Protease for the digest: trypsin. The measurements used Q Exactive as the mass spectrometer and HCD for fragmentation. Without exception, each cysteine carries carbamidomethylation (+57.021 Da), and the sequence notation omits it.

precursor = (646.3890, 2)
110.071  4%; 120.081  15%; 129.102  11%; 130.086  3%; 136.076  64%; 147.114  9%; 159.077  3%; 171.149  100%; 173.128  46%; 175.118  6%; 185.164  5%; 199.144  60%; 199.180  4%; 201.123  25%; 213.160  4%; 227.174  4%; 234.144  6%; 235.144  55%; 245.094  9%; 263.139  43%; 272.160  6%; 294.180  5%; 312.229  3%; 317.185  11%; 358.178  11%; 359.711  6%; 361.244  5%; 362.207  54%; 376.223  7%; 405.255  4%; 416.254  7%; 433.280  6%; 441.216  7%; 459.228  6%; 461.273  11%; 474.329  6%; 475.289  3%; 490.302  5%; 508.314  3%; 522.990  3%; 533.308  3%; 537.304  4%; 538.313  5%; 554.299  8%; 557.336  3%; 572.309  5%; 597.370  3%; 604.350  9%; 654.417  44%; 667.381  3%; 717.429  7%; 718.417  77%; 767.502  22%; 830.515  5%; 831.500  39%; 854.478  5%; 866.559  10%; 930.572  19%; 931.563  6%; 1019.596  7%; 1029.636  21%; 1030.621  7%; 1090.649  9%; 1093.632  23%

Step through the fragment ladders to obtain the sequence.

For precursor m/z 646.3890 and charge 2+: neutral mass 1290.763 Da.

y series, reading in from the C-terminus, initial value water plus a proton (19.018):
y1 147.114: +128.096 = K
y3 361.244: +214.130 = possibly L/I + T (order not shown)
y4 474.329: +113.085 = L/I
y6 718.417: +244.088 = possibly D + E, or M(+15.99) + P (order not shown)
y7 831.500: +113.083 = L/I
y8 930.572: +99.072 = V
y9 1093.632: +163.060 = Y
Remainder from the last y ion to MH+: 198.14 = maybe V + V

b series read N-terminus first; origin at a proton (1.007):
b2 199.144: +198.137 = maybe V + V
b3 362.207: +163.063 = Y
b4 461.273: +99.066 = V

These steps get as far as <gap 198.137>YVL<gap 244.088>L<gap 214.130>K, leaving the gaps open. I and L are not distinguished.

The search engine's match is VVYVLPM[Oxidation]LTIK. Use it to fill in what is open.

- VV: calculated 198.137, observed 198.137
- PM[Oxidation]: calculated 244.088, observed 244.088
- TI: calculated 214.132, observed 214.130
Total: 1290.762 Da calculated, 1290.763 Da from the precursor.

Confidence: 99%
Annotation: 171.149: a2 | 718.417: y6 | 136.076: imm. Y | 199.144: b2 | 235.144: int. VY-CO | 362.207: b3 | 654.417: y6-CH4SO | 263.139: int. VY | 831.500: y7 | 1093.632: y9 | 767.502: y7-CH4SO | 1029.636: y9-CH4SO | 930.572: y8 | 129.102: y1-H2O | 358.178: int. LPM[Oxidation] | 461.273: b4 | 245.094: int. PM[Oxidation] | 147.114: y1 | 376.223: int. YVL | 416.254: y7^2 | 359.711: y6^2 | 474.329: y4 | 433.280: a4 | 459.228: int. PM[Oxidation]LT | 572.309: int. PM[Oxidation]LTI | 538.313: y9-H2O^2 | 185.164: int. VL-CO | 361.244: y3 | 213.160: int. VL | 130.086: y1-NH3 | 475.289: int. VYVL